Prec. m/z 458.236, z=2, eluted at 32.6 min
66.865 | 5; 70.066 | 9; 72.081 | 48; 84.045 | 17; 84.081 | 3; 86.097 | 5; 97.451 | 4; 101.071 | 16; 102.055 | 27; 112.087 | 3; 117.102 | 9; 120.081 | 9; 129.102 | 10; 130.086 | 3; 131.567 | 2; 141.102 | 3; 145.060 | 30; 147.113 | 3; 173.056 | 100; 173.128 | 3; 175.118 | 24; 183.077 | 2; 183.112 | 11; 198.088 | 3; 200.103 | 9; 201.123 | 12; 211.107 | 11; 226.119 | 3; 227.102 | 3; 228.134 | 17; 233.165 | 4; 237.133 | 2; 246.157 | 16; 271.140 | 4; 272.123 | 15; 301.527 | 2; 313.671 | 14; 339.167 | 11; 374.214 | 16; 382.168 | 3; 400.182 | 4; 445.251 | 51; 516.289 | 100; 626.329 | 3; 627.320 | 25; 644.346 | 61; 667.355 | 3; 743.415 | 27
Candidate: [Carbamyl]-EVQAAQAR
Certainty: fairly confident
Other contenders: none close
PTMs: carbamylation on the N-terminus; Molecular formula: C36H62N14O14; Calculated monoisotopic mass: 914.4570 Da; Explained intensity: 80%; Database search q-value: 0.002; Stretches of unproven order: none
Peak assignments: imm V 72.081; imm E-H2O 84.045; imm Q 101.071; imm E 102.055; imm R-NH3 112.087; a1 145.060; b1 173.056; y1 175.118; int. QA 200.103; int. VQ 228.134; y2 246.157; int. QAA 271.140; b2 272.123; y3 374.214; b3-H2O 382.168; b3 400.182; y4 445.251; y5 516.289; y6-NH3 627.320; y6 644.346; y7 743.415

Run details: Proteolysis: trypsin. Measurements were performed with Q Exactive Plus as the instrument.